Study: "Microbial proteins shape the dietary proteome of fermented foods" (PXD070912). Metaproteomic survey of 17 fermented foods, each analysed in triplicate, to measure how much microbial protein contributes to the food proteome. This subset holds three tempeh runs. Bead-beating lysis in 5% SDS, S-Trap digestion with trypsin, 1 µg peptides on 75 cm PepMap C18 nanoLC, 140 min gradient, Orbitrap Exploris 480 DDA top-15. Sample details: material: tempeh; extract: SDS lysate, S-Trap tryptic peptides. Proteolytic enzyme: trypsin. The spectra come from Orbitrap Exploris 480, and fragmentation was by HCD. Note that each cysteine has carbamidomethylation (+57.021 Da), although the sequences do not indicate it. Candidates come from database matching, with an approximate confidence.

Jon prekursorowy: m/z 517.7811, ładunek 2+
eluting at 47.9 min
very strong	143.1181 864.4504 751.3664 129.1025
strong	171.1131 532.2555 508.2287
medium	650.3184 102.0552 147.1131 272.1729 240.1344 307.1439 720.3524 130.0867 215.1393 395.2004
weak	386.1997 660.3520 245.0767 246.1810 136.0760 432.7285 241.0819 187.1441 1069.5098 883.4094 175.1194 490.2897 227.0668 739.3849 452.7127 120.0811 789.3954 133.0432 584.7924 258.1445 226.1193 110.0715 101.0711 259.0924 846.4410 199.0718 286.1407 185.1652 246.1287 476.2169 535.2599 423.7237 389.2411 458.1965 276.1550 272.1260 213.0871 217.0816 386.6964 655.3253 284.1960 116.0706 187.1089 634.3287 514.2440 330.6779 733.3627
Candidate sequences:
* AVITCTLEK (confidence 99%)
Modified residues: only the fixed ones | Theoretical neutral mass: 1033.5478 Da | Error: -0.1 ppm | Share of listed intensity explained: 60% | Bond coverage: 7 of 8 | Observed mass: 1033.548 Da | Stretches of unproven order: A1-V2
Annotation:
| m/z | ion |
|---|---|
| 102.0552 | imm. E |
| 129.1025 | y1-H2O |
| 130.0867 | y1-NH3 |
| 133.0432 | imm. C(cam) |
| 143.1181 | a2 |
| 147.1131 | y1 |
| 171.1131 | b2 |
| 187.1441 | IT-CO internal |
| 215.1393 | IT internal |
| 258.1445 | y2-H2O |
| 276.1550 | y2 |
| 284.1960 | b3 |
| 389.2411 | y3 |
| 423.7237 | y7-H2O²⁺ |
| 432.7285 | y7²⁺ |
| 476.2169 | ITCT internal |
| 490.2897 | y4 |
| 650.3184 | y5 |
| 733.3627 | y6-H2O |
| 751.3664 | y6 |
| 846.4410 | y7-H2O |
| 864.4504 | y7 |